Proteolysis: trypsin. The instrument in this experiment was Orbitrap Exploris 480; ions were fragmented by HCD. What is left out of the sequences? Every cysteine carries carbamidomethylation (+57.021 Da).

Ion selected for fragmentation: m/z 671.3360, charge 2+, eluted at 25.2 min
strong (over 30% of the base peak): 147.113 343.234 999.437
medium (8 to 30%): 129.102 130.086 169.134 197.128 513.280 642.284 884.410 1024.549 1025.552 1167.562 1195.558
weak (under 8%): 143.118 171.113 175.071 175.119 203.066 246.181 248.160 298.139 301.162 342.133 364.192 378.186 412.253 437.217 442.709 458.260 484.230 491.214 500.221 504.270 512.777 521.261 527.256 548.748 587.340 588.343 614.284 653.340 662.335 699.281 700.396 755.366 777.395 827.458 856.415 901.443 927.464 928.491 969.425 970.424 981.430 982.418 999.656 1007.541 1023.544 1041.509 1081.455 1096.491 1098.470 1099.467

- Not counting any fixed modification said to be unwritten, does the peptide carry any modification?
  No modification to report.

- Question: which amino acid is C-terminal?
  That is lysine (K).

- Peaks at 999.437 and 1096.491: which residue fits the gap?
  Difference 97.054, in line with proline (P) (residue mass 97.053).

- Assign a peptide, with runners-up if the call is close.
  GSRPEDLEDPVK
Probability: 0.99
Runners-up: none

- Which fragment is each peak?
  - y1-H2O, 129.102
- y1-NH3, 130.086
- y1, 147.113
- PV-CO internal, 169.134
- PV internal, 197.128
- y2, 246.181
- b3, 301.162
- y3, 343.234
- b7++, 378.186
- b8++, 442.709
- y4, 458.260
- b9-H2O++, 491.214
- b9++, 500.221
- y9++, 521.261
- b5, 527.256
- b10++, 548.748
- b6, 642.284
- precursor-H2O++, 662.335
- PEDLED internal, 699.281
- b7, 755.366
- a8, 856.415
- b8, 884.410
- b9-H2O, 981.430
- b9-NH3, 982.418
- b9, 999.437
- y9, 1041.509
- b10, 1096.491
- a11, 1167.562
- b11, 1195.558

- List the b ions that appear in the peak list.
  b3, b5, b6, b7, b8, b9, b10 and b11.

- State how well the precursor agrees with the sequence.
  From the calculated m/z, 671.3359, an error of +0.2 ppm follows.

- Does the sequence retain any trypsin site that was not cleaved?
  No site was missed.